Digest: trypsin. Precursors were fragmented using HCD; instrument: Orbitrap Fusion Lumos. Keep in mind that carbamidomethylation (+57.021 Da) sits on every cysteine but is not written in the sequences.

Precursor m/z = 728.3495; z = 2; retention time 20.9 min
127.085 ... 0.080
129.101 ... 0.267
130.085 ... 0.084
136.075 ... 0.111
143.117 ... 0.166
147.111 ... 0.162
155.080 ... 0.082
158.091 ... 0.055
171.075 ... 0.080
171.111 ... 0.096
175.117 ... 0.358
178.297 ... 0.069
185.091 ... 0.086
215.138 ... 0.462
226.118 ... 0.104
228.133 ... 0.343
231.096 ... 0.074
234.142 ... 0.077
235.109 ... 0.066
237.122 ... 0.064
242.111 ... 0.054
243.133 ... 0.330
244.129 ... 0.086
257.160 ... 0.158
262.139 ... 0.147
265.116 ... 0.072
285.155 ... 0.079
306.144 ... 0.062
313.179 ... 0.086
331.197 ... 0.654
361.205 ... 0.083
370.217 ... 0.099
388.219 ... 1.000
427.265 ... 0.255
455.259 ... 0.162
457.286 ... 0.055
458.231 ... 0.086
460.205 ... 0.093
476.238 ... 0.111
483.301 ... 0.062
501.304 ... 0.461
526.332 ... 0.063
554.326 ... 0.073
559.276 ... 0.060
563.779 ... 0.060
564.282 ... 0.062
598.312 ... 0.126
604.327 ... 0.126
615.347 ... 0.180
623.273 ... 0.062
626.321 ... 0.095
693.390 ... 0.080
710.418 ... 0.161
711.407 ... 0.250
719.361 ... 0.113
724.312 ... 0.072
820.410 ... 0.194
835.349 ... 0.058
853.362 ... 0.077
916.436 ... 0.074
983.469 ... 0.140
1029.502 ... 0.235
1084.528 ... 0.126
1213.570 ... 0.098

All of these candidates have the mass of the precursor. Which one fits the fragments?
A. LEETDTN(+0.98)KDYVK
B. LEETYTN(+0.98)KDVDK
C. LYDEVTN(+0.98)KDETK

B fits best. Matched b and y ions: 5 for A, 11 for B and 1 for C.

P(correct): 99%
Interpreted peaks:
147.111	y1+
262.139	y2+
361.205	y3+
476.238	y4+
604.327	y5+
719.361	y6+
820.410	y7+
983.469	y8+
1084.528	y9+
1213.570	y10+
243.133	b2+
129.101	y1-H2O+
130.085	y1-NH3+
244.129	y2-H2O+
458.231	y4-H2O+
835.349	b7-NH3+
215.138	a2+
460.205	TN(+0.98)KD internal
136.075	Y immonium